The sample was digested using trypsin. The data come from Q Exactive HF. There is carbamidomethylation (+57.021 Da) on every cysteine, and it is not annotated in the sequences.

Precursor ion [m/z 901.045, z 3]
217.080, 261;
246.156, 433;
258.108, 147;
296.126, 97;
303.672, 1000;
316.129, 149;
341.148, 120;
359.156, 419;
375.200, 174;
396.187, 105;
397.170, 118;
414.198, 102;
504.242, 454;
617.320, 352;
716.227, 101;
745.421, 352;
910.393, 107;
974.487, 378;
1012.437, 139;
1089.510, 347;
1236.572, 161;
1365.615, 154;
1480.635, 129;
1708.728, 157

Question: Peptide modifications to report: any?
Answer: No, nothing to report.

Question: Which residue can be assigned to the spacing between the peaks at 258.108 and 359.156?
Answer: The spacing of 101.048 matches threonine (T), whose residue mass is 101.048.

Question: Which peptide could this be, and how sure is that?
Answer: AADTMGMWENNDEFDNDKIEEAR
Estimated probability: 99%
Other candidates: none

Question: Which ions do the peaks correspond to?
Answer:
- 504.242: y4
- 246.156: y2
- 359.156: b4
- 974.487: y8
- 745.421: y6
- 617.320: y5
- 1089.510: y9
- 217.080: int. DT
- 375.200: y3
- 1236.572: y10
- 1708.728: y14
- 1365.615: y11
- 316.129: int. WE
- 258.108: b3
- 1012.437: y16 2+
- 1480.635: y12
- 341.148: b4-H2O
- 910.393: y15-H2O 2+

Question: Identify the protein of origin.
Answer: Endonuclease (SMU_1485c, Q8DT81), residues 465 to 487.

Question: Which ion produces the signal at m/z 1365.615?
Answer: The peak at m/z 1365.615 is assigned to y11, which represents the last 11 residues (EFDNDKIEEAR), charge 1+.

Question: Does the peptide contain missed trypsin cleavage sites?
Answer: Missed cleavage count: 1; located after K18.

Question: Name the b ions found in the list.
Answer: b3 and b4.